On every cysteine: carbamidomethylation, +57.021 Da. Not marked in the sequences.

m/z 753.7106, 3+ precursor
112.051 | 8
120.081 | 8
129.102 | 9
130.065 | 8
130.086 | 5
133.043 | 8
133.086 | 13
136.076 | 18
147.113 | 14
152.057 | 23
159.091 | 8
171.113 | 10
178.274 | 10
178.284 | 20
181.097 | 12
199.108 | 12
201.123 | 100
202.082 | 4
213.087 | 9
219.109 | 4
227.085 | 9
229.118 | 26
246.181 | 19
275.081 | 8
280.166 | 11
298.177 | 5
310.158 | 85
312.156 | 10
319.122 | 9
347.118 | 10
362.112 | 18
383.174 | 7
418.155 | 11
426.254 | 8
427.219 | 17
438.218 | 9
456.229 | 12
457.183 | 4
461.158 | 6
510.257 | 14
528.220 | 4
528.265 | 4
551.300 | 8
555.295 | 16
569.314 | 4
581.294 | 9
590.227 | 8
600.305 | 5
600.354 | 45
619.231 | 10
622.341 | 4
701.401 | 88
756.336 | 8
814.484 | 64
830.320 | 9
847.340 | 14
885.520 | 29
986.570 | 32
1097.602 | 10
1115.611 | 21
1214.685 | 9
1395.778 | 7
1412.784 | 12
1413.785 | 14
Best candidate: DISNCWAPTVETAITK(bio)VK
Confidence in the match: very likely
Modifications: biotinylation on K16; Formula: C99H159N25O31S2; Monoisotopic mass: 2258.1075 Da; Mass error: +1.1 ppm; Share of listed intensity explained: 71%; Bond coverage: 12 of 17; Organism: Mus musculus; Measured neutral mass: 2258.110 Da; Residues whose order the peaks leave open: D1-I2, S3-C5, W6-A7, P8-T9
Marked peaks:
147.113 y1
246.181 y2
600.354 y3
701.401 y4
814.484 y5
885.520 y6
986.570 y7
1115.611 y8
1214.685 y9
1412.784 y11
229.118 b2
590.227 b5
847.340 b7
129.102 y1-H2O
130.086 y1-NH3
1097.602 y8-H2O
830.320 b7-NH3
201.123 a2
171.113 internal-PT-CO
181.097 internal-PT-H2O
199.108 internal-PT
202.082 internal-SN
275.081 internal-NC
280.166 internal-PTV-H2O
298.177 internal-PTV
319.122 internal-CW-CO
347.118 internal-CW
362.112 internal-SNC
418.155 internal-CWA
427.219 internal-PTVE
438.218 internal-TK(bio)-H2O
456.229 internal-TK(bio)
461.158 internal-NCW
528.265 internal-PTVET
551.300 internal-ITK(bio)-H2O
555.295 internal-TK(bio)V
569.314 internal-ITK(bio)
133.043 imm(C(cam))
159.091 imm(W)
1413.785 y11 isotope

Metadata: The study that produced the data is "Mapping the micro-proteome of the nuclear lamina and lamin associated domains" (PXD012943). The sample was obtained from Mus musculus. Proteolysis was carried out with trypsin. How were the spectra acquired? On LTQ Orbitrap, using HCD.